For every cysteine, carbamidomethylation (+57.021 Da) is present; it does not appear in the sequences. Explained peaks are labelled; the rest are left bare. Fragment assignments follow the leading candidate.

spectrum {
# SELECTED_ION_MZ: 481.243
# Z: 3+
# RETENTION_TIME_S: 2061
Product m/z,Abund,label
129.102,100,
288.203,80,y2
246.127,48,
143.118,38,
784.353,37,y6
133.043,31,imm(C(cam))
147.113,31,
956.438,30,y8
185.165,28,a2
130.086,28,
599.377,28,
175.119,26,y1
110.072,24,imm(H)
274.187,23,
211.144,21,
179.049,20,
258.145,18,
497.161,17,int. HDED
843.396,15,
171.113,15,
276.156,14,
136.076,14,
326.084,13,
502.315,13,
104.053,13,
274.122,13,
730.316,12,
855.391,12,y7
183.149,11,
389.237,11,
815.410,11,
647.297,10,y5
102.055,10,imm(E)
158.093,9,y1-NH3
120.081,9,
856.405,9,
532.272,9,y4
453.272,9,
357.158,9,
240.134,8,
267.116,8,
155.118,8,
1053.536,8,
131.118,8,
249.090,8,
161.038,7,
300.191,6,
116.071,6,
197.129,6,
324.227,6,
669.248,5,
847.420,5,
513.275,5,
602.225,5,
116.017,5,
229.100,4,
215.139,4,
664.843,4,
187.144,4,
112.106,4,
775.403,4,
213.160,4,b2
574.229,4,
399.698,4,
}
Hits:
* VLCITAHDEDIR, confident, 99%
Calculated mass: 1440.7031 Da | From protein: Phosphoribosylamine--glycine ligase (purD, S6A8N4) | Residues the ladder does not order: V1-L2, C3-I4, E9-D10

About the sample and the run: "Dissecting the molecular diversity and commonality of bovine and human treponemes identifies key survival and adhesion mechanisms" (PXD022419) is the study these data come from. Recorded for this sample: organism: Treponema pedis; material: cell pellet. Proteins were subjected to digestion with trypsin. The instrument used was Q Exactive.